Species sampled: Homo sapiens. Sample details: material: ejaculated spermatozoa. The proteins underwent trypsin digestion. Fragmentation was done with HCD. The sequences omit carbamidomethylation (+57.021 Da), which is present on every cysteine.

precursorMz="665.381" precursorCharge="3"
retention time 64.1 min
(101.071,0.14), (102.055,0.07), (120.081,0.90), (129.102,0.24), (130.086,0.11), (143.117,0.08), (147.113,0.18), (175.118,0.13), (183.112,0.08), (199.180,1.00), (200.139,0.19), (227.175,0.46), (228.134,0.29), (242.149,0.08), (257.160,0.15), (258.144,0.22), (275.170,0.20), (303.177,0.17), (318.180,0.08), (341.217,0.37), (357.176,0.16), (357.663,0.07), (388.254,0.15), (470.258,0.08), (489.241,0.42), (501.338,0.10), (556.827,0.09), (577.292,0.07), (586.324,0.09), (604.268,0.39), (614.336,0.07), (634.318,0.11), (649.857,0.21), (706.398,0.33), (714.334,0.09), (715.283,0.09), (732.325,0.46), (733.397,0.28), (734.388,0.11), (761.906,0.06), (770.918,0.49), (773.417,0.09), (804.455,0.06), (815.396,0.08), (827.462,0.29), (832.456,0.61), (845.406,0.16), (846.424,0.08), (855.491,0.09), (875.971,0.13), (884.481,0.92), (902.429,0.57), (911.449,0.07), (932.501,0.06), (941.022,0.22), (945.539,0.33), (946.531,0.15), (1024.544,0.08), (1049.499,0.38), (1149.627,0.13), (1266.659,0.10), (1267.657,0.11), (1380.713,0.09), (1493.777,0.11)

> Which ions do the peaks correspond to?
mz,ion
147.11,y1
275.17,y2
388.25,y3
501.34,y4
855.49,y7
556.83,y9²⁺
614.34,y10²⁺
649.86,y11²⁺
706.40,y12²⁺
770.92,y13²⁺
827.46,y14²⁺
884.48,y15²⁺
941.02,y16²⁺
227.18,b2
341.22,b3
129.10,y1-H2O
130.09,y1-NH3
257.16,y2-H2O
258.14,y2-NH3
470.26,y8-NH3²⁺
761.91,y13-H2O²⁺
875.97,y15-NH3²⁺
932.50,y16-NH3²⁺
199.18,a2
200.14,int LN-CO
228.13,int LN
242.15,int LQ
357.18,int NLE
101.07,imm(Q)
102.06,imm(E)

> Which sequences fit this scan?
ILNLEIADRTPQELLQK
Reliability: very high

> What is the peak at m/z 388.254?
The peak at m/z 388.254 is assigned to y3, which represents the last 3 residues (LQK), charge 1+.

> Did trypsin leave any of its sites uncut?
The peptide has 1, after R9.